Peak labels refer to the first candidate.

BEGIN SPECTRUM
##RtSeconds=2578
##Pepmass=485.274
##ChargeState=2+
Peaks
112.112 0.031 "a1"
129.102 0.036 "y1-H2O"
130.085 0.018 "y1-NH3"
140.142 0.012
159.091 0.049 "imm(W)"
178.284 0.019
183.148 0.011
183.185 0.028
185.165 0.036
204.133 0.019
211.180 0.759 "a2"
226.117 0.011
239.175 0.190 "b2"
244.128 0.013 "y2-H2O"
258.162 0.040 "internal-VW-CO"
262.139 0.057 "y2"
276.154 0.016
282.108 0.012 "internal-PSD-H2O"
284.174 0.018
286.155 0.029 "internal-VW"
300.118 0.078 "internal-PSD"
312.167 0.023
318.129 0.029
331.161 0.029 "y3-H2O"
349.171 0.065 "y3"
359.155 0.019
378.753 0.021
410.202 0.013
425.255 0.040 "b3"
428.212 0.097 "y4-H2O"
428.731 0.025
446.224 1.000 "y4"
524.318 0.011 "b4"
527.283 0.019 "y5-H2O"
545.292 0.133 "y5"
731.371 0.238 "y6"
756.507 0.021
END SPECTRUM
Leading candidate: (+26)-LVWVPSDK 0.85
Intensity explained: 90% | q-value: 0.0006 | Order not shown by the fragments: L1-V2, D7-K8

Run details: Proteolytic enzyme: trypsin. The spectra come from Orbitrap Fusion Lumos, and fragmentation was by HCD.